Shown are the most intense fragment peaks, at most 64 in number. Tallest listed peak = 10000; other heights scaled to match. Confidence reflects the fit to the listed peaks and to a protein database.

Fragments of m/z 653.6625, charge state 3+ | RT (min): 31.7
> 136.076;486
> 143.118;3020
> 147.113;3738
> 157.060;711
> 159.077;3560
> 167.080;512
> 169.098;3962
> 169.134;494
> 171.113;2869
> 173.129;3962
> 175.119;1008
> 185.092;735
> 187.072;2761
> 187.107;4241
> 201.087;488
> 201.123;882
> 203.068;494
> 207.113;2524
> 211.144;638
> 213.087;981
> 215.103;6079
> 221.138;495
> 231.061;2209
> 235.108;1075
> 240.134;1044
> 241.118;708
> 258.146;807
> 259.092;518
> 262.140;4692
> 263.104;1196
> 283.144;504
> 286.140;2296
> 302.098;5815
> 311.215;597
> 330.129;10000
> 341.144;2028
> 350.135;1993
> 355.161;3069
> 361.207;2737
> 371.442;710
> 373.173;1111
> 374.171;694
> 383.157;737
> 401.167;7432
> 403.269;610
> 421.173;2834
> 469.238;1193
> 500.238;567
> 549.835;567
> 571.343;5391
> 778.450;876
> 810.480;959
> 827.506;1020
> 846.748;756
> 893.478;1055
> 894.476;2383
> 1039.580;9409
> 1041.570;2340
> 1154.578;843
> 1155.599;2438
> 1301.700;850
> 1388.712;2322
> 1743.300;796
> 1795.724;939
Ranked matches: {"VDDAVASFDPDQKPIVDK": "99%"}
Precursor mass error: +1.2 ppm; Backbone bonds with an ion: 11 of 17; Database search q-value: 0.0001; Precursor neutral mass: 1957.966 Da; Stretches of unproven order: V1-D2, S7-D9, P10-D11, Q12-K13, P14-I15
Ion assignments: 143.118 -> int(AV-CO), 147.113 -> y(1), 159.077 -> int(AS), 171.113 -> int(AV), 185.092 -> int(DP-CO), 187.072 -> int(DA), 187.107 -> a(2), 203.068 -> int(DD-CO), 207.113 -> int(SF-CO), 211.144 -> int(PI), 213.087 -> int(DP), 215.103 -> b(2), 231.061 -> int(DD), 235.108 -> int(SF), 240.134 -> int(VAS-H2O), 258.146 -> int(VAS), 262.140 -> y(2), 263.104 -> int(FD), 286.140 -> int(DAV), 302.098 -> int(DDA), 330.129 -> b(3), 341.144 -> int(PDQ), 350.135 -> int(SFD), 361.207 -> y(3), 373.173 -> a(4), 383.157 -> b(4)-H2O, 401.167 -> b(4), 421.173 -> int(ASFD), 469.238 -> int(PDQK), 500.238 -> b(5), 571.343 -> y(5), 810.480 -> y(7)-NH3, 827.506 -> y(7), 1039.580 -> y(9), 1388.712 -> y(12)

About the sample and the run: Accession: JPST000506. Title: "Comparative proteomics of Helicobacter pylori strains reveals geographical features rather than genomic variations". Sample details: organism: Helicobacter pylori. Proteolytic enzyme: trypsin.